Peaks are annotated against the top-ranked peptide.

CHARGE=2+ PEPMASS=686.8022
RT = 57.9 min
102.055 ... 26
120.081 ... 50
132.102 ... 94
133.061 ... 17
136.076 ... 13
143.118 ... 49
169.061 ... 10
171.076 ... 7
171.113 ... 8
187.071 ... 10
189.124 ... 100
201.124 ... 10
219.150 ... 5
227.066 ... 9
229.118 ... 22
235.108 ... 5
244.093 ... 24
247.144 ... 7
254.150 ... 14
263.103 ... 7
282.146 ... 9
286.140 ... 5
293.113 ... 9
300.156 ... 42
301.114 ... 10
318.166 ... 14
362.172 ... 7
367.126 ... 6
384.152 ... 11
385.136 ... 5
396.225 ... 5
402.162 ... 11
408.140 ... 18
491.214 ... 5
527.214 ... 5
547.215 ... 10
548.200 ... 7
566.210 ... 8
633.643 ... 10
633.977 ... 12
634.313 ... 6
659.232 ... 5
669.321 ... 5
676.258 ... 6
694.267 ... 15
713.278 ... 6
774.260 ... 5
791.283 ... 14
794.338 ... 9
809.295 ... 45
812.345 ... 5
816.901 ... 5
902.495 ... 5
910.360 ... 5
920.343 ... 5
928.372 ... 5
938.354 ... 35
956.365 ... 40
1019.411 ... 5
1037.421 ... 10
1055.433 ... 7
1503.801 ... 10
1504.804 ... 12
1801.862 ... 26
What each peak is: 132.102 [y1 +L]; 189.124 [y2 +G]; 318.166 [y3 +E]; 244.093 [b2 +DQ]; 301.114 [b3 +G]; 402.162 [b4 +T]; 694.267 [b6 +YE]; 809.295 [b7 +D]; 956.365 [b8 +F]; 1055.433 [b9 +V]; 171.113 [y2-H2O]; 300.156 [y3-H2O]; 227.066 [b2-NH3]; 384.152 [b4-H2O]; 385.136 [b4-NH3]; 547.215 [b5-H2O]; 548.200 [b5-NH3]; 676.258 [b6-H2O]; 791.283 [b7-H2O]; 938.354 [b8-H2O]; 1037.421 [b9-H2O]; 928.372 [a8]; 169.061 [internal EG-H2O]; 187.071 [internal EG]; 201.124 [internal VE-CO]; 219.150 [internal FV-CO]; 229.118 [internal VE]; 235.108 [internal DF-CO]; 247.144 [internal FV]; 263.103 [internal DF]; 286.140 [internal VEG]; 293.113 [internal YE]; 362.172 [internal DFV]; 408.140 [internal YED]; 491.214 [internal EDFV]; 102.055 [immonium E]; 120.081 [immonium F]; 136.076 [immonium Y]
Best hit: DQGTYEDFVEGL
Estimated probability: 0.99
Elemental formula: C60H85N13O24
Monoisotopic mass: 1371.5830 Da
Mass error: +5.0 ppm
Cleavages seen: 9 of 11
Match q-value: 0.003
Measured neutral mass: 1371.590 Da
Cleavage: one end was not made by the enzyme

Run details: Recorded for this sample: material: bone; setting: modern reference specimen. Protease: trypsin. Run on Orbitrap Exploris 480.